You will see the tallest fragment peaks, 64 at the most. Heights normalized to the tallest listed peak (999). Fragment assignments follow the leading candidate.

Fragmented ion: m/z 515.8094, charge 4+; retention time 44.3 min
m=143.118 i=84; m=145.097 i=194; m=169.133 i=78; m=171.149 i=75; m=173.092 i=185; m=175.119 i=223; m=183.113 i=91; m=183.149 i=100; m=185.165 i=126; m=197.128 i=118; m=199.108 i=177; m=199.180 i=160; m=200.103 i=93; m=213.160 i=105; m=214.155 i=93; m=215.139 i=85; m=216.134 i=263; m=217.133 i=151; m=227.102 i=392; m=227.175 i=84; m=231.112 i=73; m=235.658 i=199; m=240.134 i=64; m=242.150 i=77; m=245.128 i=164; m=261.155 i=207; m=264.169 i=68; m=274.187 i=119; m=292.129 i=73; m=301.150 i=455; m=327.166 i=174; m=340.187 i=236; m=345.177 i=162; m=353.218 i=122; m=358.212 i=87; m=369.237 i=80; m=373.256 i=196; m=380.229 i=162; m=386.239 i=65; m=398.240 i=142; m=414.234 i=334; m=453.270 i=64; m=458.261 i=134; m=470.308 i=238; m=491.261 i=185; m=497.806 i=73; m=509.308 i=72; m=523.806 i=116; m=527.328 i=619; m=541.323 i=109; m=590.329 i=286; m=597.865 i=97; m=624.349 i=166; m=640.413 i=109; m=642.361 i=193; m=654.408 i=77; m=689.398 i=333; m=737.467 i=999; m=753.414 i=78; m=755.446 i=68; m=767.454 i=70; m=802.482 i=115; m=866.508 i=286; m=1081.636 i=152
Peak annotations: y1 at 175.119, y2 at 274.187, y3 at 373.256, y4 at 470.308, y4++ at 235.658, y5++ at 264.169, y6 at 640.413, y7 at 737.467, y7++ at 369.237, y9++ at 497.806, y10 at 1081.636, y10++ at 541.323, y12++ at 654.408, b2 at 173.092, b3 at 301.150, b4 at 414.234, b7 at 753.414, b14++ at 767.454, b5-H2O at 509.308, a2 at 145.097, a4 at 386.239, int. PV-CO at 169.133, int. PV at 197.128, int. PE-CO at 199.108, int. IL-CO at 199.180, int. AQ at 200.103, int. QI-CO at 214.155, int. SK at 216.134, int. PE at 227.102, int. IL at 227.175, int. QI at 242.150, int. SKE-H2O at 327.166, int. LPE at 340.187, int. SKE at 345.177, int. GPVV at 353.218, int. ILPE at 453.270, int. ISKE at 458.261
Ranking:
- TAQILPEIISKEPLGPVVR: 0.99
Mods: none; Mass error: +2.1 ppm; Intensity explained: 61%; Bonds covered: 13 of 18; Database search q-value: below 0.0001

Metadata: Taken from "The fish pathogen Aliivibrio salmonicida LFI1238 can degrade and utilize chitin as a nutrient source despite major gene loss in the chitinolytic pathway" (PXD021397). The material is from Aliivibrio salmonicida LFI1238. Sample conditions: strain: LFI1238; medium: minimal medium with 1% beta-chitin as sole carbon source; time: mid-exponential phase. The sample was digested using trypsin. MS/MS on Q Exactive, fragmentation by HCD.